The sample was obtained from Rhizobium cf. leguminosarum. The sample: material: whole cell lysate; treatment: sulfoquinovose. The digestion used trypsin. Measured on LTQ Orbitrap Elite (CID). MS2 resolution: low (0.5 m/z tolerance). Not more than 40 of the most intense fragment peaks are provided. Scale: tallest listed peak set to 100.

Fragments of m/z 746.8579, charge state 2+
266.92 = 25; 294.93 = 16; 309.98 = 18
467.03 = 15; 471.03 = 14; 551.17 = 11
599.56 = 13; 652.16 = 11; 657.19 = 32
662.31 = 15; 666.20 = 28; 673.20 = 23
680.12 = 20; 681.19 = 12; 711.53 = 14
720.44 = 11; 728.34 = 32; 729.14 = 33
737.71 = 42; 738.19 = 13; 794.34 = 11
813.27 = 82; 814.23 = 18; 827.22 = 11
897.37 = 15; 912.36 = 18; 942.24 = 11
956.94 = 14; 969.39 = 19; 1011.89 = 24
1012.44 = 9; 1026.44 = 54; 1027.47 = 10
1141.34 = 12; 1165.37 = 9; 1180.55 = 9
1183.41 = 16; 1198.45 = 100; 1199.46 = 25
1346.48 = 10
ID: FFGDGGVFDQIYK [confident]
Molecular formula: C72H97N15O20; Explained intensity: 66%; Bond coverage: 11 of 12
Annotation: b2 (294.93), y2 (309.98), b4 (467.03), y4 (551.17), a7 (652.16), y5 (666.20), y12^2 (673.20), b7 (680.12), precursor-18^2 (737.71), y6 (813.27), y6 iso1 (814.23), b8 (827.22), y7 (912.36), b9 (942.24), y8 (969.39), y9 (1026.44), y9 iso1 (1027.47), y10 (1141.34), b11-18 (1165.37), b11 (1183.41), y11 (1198.45), y11 iso1 (1199.46), b12 (1346.48)